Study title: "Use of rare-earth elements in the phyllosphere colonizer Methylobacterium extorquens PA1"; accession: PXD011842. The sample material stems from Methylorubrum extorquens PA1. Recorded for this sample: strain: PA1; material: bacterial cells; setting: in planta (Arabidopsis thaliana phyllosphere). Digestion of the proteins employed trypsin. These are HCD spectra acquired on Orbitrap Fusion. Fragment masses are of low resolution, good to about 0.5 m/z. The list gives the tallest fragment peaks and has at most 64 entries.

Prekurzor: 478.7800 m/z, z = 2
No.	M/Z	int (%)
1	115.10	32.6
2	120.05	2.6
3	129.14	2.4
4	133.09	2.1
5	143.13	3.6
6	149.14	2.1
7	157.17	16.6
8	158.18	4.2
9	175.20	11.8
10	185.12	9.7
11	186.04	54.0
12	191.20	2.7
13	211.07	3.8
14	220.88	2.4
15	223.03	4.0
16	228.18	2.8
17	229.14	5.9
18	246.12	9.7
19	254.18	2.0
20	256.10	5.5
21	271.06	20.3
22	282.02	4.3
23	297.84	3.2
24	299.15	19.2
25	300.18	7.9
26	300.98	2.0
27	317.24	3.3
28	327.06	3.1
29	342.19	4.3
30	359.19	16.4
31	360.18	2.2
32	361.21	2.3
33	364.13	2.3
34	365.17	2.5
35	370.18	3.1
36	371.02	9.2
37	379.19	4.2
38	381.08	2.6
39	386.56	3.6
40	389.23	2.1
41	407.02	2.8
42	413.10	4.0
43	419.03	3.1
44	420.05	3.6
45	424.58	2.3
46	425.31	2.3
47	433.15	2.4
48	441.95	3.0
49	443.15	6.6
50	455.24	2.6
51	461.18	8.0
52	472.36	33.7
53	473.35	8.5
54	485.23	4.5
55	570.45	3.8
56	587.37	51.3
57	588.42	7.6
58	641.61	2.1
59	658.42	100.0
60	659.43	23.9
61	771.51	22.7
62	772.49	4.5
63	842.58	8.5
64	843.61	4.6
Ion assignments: y1-H2O+ (157.17), y1+ (175.20), b2+ (186.04), y2-H2O+ (228.18), y2-NH3+ (229.14), y2+ (246.12), a3+ (271.06), b3+ (299.15), y3-NH3+ (342.19), y3+ (359.19), y3+ 13C (360.18), y6+ (658.42), y6+ 13C (659.43), y7+ (771.51), y7+ 13C (772.49)
Possible peptides:
1. GQIVEALAR: very likely, 95%
Modifications: none | Elemental formula: C41H73N13O13 | Calculated monoisotopic mass: 955.5451 Da | Precursor error: +0.4 ppm | Backbone bonds with an ion: 5 of 8 | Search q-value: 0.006 | Protein match: Uncharacterized protein (TK0001_5884, A0A2N9AYP9) | Location: 140-148 | Protein's organism: Methylorubrum extorquens | Neutral mass: 955.545 Da | Residues whose order the peaks leave open: G1-Q2, V4-A6